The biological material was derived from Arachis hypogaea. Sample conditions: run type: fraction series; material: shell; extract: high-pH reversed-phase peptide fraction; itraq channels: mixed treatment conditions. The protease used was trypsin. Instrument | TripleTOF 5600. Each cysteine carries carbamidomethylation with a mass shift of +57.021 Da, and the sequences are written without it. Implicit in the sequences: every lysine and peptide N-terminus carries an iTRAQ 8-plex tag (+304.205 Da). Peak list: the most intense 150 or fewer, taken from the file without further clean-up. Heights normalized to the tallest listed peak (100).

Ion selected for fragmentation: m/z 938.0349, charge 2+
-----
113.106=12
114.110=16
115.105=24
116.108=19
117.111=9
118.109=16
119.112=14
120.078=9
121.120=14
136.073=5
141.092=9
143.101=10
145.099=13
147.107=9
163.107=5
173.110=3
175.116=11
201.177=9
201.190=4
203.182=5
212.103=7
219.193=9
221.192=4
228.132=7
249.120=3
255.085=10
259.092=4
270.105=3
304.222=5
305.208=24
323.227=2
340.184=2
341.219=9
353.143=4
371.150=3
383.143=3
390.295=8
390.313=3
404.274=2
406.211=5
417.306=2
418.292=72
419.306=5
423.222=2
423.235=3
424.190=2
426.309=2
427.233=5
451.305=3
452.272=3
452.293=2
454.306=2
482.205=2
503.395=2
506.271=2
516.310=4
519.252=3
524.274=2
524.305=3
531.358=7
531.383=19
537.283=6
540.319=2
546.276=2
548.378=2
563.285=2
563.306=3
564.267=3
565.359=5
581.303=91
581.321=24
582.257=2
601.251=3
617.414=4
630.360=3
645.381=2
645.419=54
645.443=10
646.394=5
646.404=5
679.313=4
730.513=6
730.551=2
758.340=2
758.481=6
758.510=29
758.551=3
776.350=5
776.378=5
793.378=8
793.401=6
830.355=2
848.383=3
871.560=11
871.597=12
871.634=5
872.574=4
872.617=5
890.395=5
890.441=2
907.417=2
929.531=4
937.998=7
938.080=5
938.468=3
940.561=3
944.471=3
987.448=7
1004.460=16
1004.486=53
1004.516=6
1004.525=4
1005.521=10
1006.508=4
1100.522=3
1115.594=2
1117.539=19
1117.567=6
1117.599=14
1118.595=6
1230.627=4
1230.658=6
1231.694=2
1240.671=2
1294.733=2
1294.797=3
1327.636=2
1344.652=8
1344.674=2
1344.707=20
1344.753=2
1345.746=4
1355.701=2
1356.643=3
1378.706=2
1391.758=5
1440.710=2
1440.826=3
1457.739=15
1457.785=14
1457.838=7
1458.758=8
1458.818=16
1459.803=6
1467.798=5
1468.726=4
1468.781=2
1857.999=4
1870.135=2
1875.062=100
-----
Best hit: ILNIIPNPDGTFTR
Est. probability: 99%
Mods: only the fixed ones | Error: -0.9 ppm | Matched intensity: 55% | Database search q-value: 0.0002 | Stretches of unproven order: P8-D9, F12-T13
Explained peaks:
| m/z | ion |
|---|---|
| 175.12 | y1 |
| 423.24 | y3 |
| 524.27 | y4 |
| 581.30 | y5 |
| 793.38 | y7 |
| 907.42 | y8 |
| 1004.49 | y9 |
| 1117.57 | y10 |
| 1230.66 | y11 |
| 1344.71 | y12 |
| 1457.79 | y13 |
| 418.29 | b1 |
| 531.38 | b2 |
| 645.42 | b3 |
| 758.51 | b4 |
| 871.60 | b5 |
| 406.21 | y3-NH3 |
| 506.27 | y4-H2O |
| 563.29 | y5-H2O |
| 564.27 | y5-NH3 |
| 679.31 | y6-NH3 |
| 776.35 | y7-NH3 |
| 890.40 | y8-NH3 |
| 987.45 | y9-NH3 |
| 1100.52 | y10-NH3 |
| 390.30 | a1 |
| 503.40 | a2 |
| 730.51 | a4 |
| 929.53 | prec-NH3²⁺ |
| 1875.06 | prec |
| 212.10 | internal PN |
| 341.22 | internal LNI |
| 454.31 | internal LNII |
| 582.26 | internal PNPDGT |
| 113.11 | reporter |
| 114.11 | reporter |
| 115.11 | reporter |
| 116.11 | reporter |
| 117.11 | reporter |
| 118.11 | reporter |
| 119.11 | reporter |
| 121.12 | reporter |